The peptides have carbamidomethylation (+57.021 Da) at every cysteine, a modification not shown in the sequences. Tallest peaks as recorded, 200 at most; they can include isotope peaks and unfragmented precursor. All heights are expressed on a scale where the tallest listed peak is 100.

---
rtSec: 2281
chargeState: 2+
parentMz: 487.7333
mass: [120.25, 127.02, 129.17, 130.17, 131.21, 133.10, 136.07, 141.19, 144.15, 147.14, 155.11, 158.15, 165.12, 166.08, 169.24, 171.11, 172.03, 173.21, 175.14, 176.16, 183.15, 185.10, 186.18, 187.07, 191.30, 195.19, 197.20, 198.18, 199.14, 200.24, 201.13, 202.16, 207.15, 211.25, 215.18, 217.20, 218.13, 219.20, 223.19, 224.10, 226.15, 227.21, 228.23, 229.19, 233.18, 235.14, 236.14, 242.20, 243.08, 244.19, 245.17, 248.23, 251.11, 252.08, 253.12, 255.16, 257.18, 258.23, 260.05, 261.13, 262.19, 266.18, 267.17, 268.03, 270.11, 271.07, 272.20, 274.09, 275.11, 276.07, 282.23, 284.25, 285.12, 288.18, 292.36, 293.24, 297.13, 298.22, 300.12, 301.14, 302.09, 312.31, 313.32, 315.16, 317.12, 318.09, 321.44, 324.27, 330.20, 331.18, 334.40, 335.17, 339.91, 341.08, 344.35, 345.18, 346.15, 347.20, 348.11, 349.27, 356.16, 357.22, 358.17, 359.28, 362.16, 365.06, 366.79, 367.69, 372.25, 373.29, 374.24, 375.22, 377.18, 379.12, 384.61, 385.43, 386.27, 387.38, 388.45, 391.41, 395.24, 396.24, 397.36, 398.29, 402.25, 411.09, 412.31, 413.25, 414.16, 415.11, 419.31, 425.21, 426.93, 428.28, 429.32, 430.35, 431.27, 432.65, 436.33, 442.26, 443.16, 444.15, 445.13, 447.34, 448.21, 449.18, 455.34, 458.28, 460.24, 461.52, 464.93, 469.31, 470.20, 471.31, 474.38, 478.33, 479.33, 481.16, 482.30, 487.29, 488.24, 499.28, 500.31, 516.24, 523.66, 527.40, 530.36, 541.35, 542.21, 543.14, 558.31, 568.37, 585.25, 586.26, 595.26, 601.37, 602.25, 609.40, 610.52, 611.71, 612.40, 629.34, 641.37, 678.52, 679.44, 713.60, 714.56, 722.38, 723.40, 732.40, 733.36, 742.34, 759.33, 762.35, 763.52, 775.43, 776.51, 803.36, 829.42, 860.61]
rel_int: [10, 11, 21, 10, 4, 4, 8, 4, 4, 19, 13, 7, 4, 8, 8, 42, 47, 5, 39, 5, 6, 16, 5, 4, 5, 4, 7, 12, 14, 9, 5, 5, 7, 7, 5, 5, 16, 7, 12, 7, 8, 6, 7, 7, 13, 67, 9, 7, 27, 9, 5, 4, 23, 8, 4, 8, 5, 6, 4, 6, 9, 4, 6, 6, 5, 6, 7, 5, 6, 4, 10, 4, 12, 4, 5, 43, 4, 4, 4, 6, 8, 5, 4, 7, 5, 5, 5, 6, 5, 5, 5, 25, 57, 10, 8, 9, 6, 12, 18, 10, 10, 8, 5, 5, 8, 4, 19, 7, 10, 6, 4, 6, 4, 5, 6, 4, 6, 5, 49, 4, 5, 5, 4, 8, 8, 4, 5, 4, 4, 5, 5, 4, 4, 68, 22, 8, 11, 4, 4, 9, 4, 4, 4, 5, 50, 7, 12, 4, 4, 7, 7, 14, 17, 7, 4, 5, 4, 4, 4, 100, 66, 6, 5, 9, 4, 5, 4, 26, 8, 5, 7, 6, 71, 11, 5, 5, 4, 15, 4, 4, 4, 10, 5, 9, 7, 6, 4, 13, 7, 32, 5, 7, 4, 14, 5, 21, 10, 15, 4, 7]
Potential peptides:
1. GNAFHLCR - 0.99
Modifications: only the fixed ones; Chemical formula: C41H63N15O11S; Explained intensity: 19%; Bonds covered: 6 of 7; Observed mass: 973.452 Da
Marked peaks:
585.25: y4
448.21: y3
172.03: b2
293.24: y4²⁺
175.14: y1
732.40: y5
243.08: b3
335.17: y2
803.36: y6
155.11: b2-NH3
586.26: y4 M+1
226.15: b3-NH3
449.18: y3 M+1
733.36: y5 M+1
317.12: y2-H2O
215.18: a3
144.15: a2

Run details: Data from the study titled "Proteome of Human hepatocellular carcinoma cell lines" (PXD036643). The sample originates from Homo sapiens. Peptides were produced with trypsin as the protease. Instrument and fragmentation method: Q Exactive HF, HCD. Fragment tolerance: 0.5 m/z.